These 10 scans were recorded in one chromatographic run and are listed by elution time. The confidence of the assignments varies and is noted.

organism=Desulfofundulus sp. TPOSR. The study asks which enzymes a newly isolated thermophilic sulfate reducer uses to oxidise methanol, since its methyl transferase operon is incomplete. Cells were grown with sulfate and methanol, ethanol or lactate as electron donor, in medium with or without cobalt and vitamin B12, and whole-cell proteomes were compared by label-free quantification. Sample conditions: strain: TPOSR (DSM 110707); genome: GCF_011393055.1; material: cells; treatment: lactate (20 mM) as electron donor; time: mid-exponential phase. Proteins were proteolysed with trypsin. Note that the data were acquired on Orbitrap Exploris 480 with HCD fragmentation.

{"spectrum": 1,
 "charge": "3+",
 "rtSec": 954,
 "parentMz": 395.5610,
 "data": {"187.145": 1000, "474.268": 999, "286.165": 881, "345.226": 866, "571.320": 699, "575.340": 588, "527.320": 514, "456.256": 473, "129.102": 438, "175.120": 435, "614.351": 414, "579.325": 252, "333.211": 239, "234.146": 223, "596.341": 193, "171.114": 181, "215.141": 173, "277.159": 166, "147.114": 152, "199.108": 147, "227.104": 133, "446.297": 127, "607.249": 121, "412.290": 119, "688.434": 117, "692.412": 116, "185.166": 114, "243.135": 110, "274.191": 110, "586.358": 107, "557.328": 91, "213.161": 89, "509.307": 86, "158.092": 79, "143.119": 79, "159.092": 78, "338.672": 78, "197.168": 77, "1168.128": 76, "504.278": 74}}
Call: not identified

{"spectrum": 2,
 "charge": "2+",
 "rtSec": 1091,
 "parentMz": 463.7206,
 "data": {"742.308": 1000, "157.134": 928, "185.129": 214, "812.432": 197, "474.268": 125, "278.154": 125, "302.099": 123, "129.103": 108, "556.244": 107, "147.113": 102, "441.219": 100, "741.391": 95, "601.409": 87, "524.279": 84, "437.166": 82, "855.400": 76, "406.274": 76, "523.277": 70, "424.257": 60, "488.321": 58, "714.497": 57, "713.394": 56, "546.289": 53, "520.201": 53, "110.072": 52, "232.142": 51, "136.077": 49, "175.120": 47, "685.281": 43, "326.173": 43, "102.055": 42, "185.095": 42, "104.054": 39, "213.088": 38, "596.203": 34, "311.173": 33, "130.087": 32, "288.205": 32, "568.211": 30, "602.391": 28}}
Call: AK(ac)EYMDK (confidence 80%)
Explained peaks:
ion	m/z
y1-H2O	129.103
y4	556.244
y1	147.113
y6	855.400
imm Y	136.077
y5	685.281
imm E	102.055
imm M	104.054
y1-NH3	130.087

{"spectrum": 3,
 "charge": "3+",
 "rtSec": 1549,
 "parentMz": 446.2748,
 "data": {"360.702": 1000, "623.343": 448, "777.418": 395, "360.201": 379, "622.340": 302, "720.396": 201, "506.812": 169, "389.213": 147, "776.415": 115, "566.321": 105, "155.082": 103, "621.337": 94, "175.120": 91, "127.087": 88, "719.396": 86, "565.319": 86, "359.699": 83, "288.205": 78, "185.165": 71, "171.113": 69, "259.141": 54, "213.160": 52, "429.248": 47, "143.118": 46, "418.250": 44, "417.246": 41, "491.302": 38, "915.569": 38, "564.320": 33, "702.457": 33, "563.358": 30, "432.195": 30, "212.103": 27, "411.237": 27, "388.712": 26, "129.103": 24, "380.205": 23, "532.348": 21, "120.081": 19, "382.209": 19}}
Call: no reliable match

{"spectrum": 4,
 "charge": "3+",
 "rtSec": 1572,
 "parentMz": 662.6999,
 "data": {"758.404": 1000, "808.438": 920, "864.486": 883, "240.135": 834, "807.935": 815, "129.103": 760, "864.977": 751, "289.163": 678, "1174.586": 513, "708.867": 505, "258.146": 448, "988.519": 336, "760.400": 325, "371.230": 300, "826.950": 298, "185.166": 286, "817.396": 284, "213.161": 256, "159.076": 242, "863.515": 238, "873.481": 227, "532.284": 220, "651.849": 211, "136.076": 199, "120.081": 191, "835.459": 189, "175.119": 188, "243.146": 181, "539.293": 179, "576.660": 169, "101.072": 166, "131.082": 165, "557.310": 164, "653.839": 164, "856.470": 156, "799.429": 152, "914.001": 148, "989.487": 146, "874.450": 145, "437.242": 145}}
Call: ASVLVVNKWDLVEKDDR (confidence 75%)
Explained peaks:
ion	m/z
y13 2+	808.438
b3-H2O	240.135
y14 2+	864.977
b3	258.146
b4	371.230
b2	159.076
y1	175.119
a2	131.082
y14-NH3 2+	856.470
y13-H2O 2+	799.429
y8	989.487
y7	874.450

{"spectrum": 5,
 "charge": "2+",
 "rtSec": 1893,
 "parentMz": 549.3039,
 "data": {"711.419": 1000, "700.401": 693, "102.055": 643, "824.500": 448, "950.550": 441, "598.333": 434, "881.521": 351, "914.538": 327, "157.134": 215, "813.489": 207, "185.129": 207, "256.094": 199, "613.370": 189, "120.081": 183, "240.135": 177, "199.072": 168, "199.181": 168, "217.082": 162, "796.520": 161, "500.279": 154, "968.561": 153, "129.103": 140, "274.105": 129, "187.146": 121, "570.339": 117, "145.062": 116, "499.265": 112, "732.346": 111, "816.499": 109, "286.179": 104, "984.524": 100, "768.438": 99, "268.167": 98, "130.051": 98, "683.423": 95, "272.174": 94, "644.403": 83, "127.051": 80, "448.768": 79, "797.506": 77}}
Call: EKELFIYR (confidence 30%)
Explained peaks:
ion	m/z
y5	711.419
a1	102.055
y7-H2O	950.550
y4	598.333
imm F	120.081
b2-H2O	240.135
b4	500.279
y7	968.561

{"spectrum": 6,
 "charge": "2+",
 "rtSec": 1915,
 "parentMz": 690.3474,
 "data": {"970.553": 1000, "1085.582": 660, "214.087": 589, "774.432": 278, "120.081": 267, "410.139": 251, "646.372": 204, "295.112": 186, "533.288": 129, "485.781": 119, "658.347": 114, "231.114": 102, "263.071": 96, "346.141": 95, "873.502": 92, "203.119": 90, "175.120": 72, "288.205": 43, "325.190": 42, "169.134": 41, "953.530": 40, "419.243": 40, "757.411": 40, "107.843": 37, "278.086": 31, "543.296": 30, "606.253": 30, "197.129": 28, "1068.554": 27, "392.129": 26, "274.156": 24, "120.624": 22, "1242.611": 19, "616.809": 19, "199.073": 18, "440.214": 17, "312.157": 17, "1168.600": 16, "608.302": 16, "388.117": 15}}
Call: unknown

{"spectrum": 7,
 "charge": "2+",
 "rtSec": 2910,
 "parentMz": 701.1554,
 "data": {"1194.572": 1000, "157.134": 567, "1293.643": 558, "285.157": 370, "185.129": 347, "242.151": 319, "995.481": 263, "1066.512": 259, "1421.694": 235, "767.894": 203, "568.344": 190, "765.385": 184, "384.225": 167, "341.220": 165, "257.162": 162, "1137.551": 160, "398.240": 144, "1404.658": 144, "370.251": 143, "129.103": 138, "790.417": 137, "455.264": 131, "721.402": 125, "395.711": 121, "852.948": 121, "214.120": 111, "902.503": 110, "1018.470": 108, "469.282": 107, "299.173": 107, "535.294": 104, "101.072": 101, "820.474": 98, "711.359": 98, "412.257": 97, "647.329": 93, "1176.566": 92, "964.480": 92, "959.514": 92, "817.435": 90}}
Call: unassigned
Some peaks fit a peptide that may have been co-isolated: LAGGVAVIQVGAATETEMKEK (3+), giving b2 185.129, b3 242.151, b4 299.173, b5 398.240, y4 535.294, b7 568.344, y6 765.385, y9 1066.512, y10 1137.551, y11 1194.572, y12 1293.643, y13 1421.694

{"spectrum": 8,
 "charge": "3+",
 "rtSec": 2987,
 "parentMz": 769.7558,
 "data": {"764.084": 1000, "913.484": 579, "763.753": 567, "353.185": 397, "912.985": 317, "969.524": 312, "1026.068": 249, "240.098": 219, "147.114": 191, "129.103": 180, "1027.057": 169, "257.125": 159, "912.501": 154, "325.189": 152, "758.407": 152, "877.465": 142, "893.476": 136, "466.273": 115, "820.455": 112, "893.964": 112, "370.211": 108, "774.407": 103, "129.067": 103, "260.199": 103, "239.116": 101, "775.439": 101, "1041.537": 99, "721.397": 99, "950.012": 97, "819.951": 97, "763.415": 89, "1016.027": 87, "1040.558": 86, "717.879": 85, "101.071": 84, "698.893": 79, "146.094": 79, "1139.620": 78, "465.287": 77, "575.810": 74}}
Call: QQLLAGIEK(ac)EVQHEAALM(ox)IK (confidence 90%)
Chemical formula: C101H171N27O32S
Mass error: +6.6 ppm
Explained peaks:
ion	m/z
precursor-NH3 3+	764.084
y16 2+ isotope	913.484
precursor-H2O 3+	763.753
b3-NH3	353.185
y16 2+	912.985
y17 2+	969.524
y18 2+	1026.068
b2-NH3	240.098
y1	147.114
y1-H2O	129.103
b2	257.125
y15 2+	877.465
b4-NH3	466.273
b3	370.211
y7-NH3	774.407
internal AG	129.067
y2	260.199
b2-H2O	239.116
b18-NH3 2+	1016.027
a1	101.071
b4-H2O	465.287

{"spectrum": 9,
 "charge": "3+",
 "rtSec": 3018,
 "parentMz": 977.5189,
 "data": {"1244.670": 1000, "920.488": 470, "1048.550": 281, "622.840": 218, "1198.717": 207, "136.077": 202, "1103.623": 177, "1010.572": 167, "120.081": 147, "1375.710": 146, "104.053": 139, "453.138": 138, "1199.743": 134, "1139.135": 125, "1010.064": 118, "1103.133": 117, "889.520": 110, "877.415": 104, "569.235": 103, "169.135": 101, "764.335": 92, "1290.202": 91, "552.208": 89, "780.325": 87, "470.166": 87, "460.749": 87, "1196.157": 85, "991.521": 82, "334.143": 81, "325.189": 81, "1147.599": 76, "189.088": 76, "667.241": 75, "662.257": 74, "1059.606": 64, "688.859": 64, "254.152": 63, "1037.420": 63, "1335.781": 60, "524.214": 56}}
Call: unidentified

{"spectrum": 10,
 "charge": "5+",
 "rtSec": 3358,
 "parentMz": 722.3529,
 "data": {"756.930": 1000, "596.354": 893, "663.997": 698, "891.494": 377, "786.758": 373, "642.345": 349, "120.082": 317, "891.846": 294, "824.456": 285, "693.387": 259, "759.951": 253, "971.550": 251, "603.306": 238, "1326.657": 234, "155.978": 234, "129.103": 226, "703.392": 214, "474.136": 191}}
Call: unidentified